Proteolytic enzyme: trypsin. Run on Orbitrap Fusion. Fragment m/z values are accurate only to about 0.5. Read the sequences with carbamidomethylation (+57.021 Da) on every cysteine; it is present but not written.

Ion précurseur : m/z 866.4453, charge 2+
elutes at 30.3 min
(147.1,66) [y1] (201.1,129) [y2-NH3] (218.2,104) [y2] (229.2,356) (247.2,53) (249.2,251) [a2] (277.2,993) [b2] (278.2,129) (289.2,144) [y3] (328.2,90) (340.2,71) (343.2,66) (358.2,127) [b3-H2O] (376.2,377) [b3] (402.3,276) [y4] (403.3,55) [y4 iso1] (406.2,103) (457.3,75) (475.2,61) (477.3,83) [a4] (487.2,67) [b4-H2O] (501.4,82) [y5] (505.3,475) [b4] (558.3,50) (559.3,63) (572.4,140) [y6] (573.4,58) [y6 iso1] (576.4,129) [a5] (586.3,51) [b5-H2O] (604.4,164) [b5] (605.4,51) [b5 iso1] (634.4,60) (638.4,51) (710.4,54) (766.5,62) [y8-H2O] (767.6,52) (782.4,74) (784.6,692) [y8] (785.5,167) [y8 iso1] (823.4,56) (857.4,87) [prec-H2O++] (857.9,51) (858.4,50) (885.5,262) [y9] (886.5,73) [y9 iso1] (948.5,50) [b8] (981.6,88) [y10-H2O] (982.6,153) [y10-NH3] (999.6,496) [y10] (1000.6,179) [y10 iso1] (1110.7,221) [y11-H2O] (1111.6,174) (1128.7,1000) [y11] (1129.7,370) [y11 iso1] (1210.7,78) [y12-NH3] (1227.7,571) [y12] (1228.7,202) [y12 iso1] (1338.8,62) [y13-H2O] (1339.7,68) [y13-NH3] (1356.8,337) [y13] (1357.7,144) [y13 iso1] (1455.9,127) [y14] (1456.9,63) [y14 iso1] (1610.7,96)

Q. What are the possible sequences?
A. FEVEVENTPDAVLAAK
Conf.: very high, 99%

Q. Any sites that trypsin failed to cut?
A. Missed cleavages: none.

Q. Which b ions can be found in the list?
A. b2, b3, b4, b5 and b8.